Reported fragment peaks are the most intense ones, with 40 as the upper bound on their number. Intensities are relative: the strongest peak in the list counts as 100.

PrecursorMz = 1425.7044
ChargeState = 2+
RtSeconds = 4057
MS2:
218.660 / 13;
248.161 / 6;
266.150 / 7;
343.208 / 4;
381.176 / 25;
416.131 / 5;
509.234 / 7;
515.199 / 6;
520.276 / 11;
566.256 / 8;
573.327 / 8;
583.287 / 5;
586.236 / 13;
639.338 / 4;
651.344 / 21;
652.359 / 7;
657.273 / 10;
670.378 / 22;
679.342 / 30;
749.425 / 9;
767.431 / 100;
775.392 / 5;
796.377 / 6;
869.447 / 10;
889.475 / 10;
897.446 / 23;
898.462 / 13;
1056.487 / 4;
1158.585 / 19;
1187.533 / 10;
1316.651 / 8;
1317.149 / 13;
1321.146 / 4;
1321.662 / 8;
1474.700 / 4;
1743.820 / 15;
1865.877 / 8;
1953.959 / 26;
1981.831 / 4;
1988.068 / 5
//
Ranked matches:
#1 FAPPADQGIPLPEETEPYMPPPIDTK - 0.90
Molecular formula: C131H196N28O41S; Theoretical neutral mass: 2849.3833 Da; Error: +3.8 ppm; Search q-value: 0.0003; Source protein: PDZ and LIM domain protein Zasp (Zasp52, A1ZA47); Residues: 956-981; Organism: Drosophila melanogaster; Stretches of unproven order: F1-A2, P3-I9, P10-L11, P12-E16, P17-Y18, P22-D24, T25-K26
Marked peaks: y_2 (248.161), y_5 (573.327), y_6 (670.378), y_7 (767.431), y_8 (898.462), y_10 (1158.585), y_15 (1743.820), y_17 (1953.959), y_24^2 (1316.651), b_9 (897.446), y_6-H2O (652.359), y_7-H2O (749.425), a_9 (869.447), internal APP (266.150), internal PPAD (381.176), internal PPADQ (509.234), internal PPPID (520.276), internal PPADQG (566.256), internal PEETE (586.236), y_24^2 isotope (1317.149)

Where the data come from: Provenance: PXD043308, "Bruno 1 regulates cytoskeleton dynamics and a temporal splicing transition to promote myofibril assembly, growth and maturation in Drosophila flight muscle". Sampled organism(s): Drosophila melanogaster. The sample was digested using trypsin. Mass spectrometer: Q Exactive HF. Fragmentation method: HCD.